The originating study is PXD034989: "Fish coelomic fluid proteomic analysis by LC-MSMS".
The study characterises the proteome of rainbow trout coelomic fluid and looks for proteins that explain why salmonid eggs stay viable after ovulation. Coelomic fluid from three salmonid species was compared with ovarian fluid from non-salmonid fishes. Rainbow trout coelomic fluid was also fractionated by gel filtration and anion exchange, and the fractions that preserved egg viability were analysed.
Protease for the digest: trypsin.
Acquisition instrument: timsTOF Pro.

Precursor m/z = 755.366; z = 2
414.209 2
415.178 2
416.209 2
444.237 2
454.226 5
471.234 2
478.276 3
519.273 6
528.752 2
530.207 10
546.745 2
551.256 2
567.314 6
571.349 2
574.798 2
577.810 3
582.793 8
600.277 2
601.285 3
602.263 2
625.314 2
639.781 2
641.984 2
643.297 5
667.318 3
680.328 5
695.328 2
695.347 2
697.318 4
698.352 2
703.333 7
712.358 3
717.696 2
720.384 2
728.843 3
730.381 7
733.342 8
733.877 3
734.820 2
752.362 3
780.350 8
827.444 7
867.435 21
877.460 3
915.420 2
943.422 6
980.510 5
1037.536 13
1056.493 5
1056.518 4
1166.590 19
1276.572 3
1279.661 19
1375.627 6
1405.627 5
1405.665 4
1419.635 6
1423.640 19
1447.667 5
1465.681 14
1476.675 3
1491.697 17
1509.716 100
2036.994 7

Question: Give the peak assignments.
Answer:
- y4, 454.226
- y5, 567.314
- y6, 730.381
- y7, 867.435
- y8, 980.510
- y9, 1037.536
- y9++, 519.273
- y10, 1166.590
- y11, 1279.661
- b5, 530.207
- b6, 643.297
- b7, 780.350
- b8, 943.422
- b9, 1056.493
- b9++, 528.752
- b11, 1276.572
- y6-H2O, 712.358
- y10-H2O++, 574.798
- b10-H2O++, 601.285
- a8, 915.420
- prec, 1509.716
- internal-IHY, 414.209
- internal-DIEG, 415.178
- internal-GIHY, 471.234

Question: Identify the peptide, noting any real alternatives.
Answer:
- DDIEGIHYLYGSK (confidence 99%)

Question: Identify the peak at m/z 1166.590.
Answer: That's y10 at m/z 1166.590, in other words the last 10 residues (EGIHYLYGSK), charge 1+.

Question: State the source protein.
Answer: Matrix metalloproteinase-9 (MMP9, B5X4C7, Salmo salar), residues 434 to 446 (other genes whose proteins hold it: 1).

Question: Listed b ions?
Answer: b5, b6, b7, b8, b9 and b11.

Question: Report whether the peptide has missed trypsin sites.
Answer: No, none.